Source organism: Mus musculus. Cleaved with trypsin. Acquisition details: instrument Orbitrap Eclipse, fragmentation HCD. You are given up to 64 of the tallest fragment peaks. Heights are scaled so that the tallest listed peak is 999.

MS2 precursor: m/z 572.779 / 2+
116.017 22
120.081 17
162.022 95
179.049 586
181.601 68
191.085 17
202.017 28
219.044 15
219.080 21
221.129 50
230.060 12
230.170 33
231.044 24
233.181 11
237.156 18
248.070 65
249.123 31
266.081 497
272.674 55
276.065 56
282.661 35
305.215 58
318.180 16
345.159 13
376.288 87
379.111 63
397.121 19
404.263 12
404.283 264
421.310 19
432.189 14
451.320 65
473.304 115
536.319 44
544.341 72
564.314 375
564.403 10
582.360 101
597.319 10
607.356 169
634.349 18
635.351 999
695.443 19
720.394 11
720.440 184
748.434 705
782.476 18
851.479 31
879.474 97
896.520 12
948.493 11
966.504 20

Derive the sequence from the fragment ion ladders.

The precursor ion at m/z 572.779 carries charge 2+, so its neutral mass is 1143.543 Da.

Reading from the C-terminal end, the y series starts at water plus a proton (19.018):
y1 179.049: +160.031 = C(+57.02)
y2 266.081: +87.032 = S
y3 397.121: +131.040 = M
The whole peptide (MH+) lies 747.43 above the last y ion, matching a stretch that the mass alone does not identify

b ions, from the N-terminus, starting at a proton (1.007):
b1 404.283: +403.276 = V with the terminal +304.21
b2 564.314: +160.031 = C(+57.02)
b3 635.351: +71.037 = A
b4 748.434: +113.083 = L/I
b5 879.474: +131.040 = M
b6 966.504: +87.030 = S
Spacing between the final b ion and MH+ minus water: 160.04 = C(+57.02)

This spectrum was matched to [TMTpro]-VC[Carbamidomethyl]ALMSC[Carbamidomethyl], which has a computed mass of 1143.541 Da. The mass differences alone cannot distinguish L from I.

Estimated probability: 99%
Fragment assignments: 179.05 = y1 | 191.09 = int MS-CO | 219.08 = int MS | 248.07 = y2-H2O | 266.08 = y2 | 305.22 = tag ion | 345.16 = int C[Carbamidomethyl]AL | 376.29 = a1 | 379.11 = y3-H2O | 397.12 = y3 | 404.28 = b1 | 536.32 = a2 | 564.31 = b2 | 607.36 = a3 | 635.35 = b3 | 720.44 = a4 | 748.43 = b4 | 851.48 = a5 | 879.47 = b5 | 948.49 = b6-H2O | 966.50 = b6